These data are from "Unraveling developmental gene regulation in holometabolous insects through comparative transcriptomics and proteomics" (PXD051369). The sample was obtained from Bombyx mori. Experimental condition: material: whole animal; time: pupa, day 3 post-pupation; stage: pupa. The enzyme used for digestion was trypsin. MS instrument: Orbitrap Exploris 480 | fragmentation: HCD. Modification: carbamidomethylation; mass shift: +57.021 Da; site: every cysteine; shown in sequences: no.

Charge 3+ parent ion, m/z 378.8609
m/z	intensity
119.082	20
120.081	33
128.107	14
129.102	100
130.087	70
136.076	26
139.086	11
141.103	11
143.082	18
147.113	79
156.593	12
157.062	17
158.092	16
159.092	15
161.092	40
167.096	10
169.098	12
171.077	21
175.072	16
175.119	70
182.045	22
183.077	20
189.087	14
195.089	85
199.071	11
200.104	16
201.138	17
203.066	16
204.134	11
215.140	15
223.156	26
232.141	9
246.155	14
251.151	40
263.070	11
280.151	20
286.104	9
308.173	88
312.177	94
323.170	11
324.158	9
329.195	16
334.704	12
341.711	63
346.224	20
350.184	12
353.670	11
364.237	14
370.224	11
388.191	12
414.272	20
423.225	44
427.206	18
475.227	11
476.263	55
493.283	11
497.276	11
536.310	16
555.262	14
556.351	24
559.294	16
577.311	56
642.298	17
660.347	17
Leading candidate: HLLESGADHR - 0.99
PTMs: none
Formula: C47H75N17O16
Monoisotopic mass: 1133.5578 Da
Precursor error: +2.7 ppm
Explained intensity: 21%
Bonds covered: 7 of 9
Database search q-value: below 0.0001
Protein match: RHD domain-containing protein (100124425, A0A8R2LW60)
Taxon: Bombyx mori
Measured neutral mass: 1133.561 Da
Stretches of unproven order: H1-L2, G6-A7
Fragment annotation: y2 at 312.177, y1 at 175.119, b2 at 251.151, a2 at 223.156, b3-18 at 346.224, y3 at 427.206, y6 at 642.298, y1-17 at 158.092, y5 at 555.262, b3 at 364.237, y2^2+ at 156.593, b4 at 493.283